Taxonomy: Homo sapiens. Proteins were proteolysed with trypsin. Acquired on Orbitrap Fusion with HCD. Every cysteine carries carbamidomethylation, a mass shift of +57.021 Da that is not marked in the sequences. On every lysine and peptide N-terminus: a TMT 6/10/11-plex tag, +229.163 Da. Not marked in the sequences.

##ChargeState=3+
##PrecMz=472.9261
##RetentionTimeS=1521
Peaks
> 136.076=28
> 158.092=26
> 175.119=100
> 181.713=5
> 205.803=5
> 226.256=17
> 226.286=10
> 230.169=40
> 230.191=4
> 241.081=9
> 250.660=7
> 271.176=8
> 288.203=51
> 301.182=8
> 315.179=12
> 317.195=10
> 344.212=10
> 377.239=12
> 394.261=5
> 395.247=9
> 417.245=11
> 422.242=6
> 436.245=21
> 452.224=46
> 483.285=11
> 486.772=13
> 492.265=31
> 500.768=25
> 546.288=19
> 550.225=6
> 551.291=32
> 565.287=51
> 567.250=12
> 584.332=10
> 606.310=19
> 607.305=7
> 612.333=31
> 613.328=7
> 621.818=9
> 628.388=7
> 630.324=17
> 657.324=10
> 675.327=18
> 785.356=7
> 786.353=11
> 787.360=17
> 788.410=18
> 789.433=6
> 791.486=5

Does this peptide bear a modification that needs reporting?
No modifications to list.

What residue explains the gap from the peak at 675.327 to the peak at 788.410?
The observed gap, 113.083, agrees with the residue mass of leucine or isoleucine (L/I), 113.084.

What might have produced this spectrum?
NRELEEELR, probability 99%

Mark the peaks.
158.092: y1-17
175.119: y1
230.169: cleaved tag
250.660: b2^2
271.176: y2-17
288.203: y2
315.179: b3^2
344.212: b1
417.245: y3
436.245: b5^2
483.285: b2-17
500.768: b6^2
546.288: y4
565.287: b7^2
612.333: b3-17
657.324: y5-18
675.327: y5
788.410: y6

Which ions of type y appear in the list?
y1, y2, y3, y4, y5 and y6.

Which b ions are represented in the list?
b1, b2, b3, b5, b6 and b7.

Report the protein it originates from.
C-Jun-amino-terminal kinase-interacting protein 4 (SPAG9, O60271), residues 466 to 474.

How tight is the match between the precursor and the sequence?
From the calculated m/z, 472.9263, an error of -0.5 ppm follows.